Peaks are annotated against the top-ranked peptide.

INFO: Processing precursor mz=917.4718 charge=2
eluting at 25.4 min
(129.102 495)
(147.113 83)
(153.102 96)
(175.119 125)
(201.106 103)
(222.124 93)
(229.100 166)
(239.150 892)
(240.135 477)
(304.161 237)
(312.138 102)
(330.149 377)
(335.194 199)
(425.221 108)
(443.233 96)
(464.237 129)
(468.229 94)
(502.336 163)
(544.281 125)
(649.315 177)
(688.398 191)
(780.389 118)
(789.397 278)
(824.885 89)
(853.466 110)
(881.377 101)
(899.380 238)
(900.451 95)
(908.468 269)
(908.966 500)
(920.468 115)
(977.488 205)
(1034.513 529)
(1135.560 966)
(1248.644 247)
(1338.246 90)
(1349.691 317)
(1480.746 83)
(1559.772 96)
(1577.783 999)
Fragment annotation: 147.113: y1 | 335.194: y3 | 464.237: y4 | 649.315: y6 | 920.468: y9 | 977.488: y10 | 1034.513: y11 | 1135.560: y12 | 1248.644: y13 | 1349.691: y14 | 1480.746: y15 | 1577.783: y16 | 789.397: y16++ | 129.102: y1-H2O | 1559.772: y16-H2O | 780.389: y16-H2O++ | 239.150: b2-H2O | 240.135: b2-NH3 | 468.229: b4-NH3 | 908.468: precursor-H2O++ | 908.966: precursor-NH3++ | 201.106: internal PM-CO | 229.100: internal PM | 312.138: internal PMT-H2O | 330.149: internal PMT | 443.233: internal PMTI | 544.281: internal PMTIT
Ranking:
* QKPMTITGGGTLNAESTK	very high, 99%
Mods: none
Elemental formula: C76H132N22O28S
Calculated monoisotopic mass: 1832.9302 Da
Share of listed intensity explained: 83%
Bond coverage: 12 of 17
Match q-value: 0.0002
Species: Prevotella intermedia
Measured neutral mass: 1832.929 Da
Peptide ends: one end was not made by the enzyme
Residues whose order the peaks leave open: Q1-K2, G10-L12, N13-A14, S16-T17

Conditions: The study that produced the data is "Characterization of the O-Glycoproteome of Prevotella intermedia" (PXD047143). Derived from Prevotella intermedia ATCC 25611 = DSM 20706. Recorded for this sample: strain: ATCC 25611. The proteins were cleaved with trypsin. The measurements were made on Orbitrap Fusion Lumos.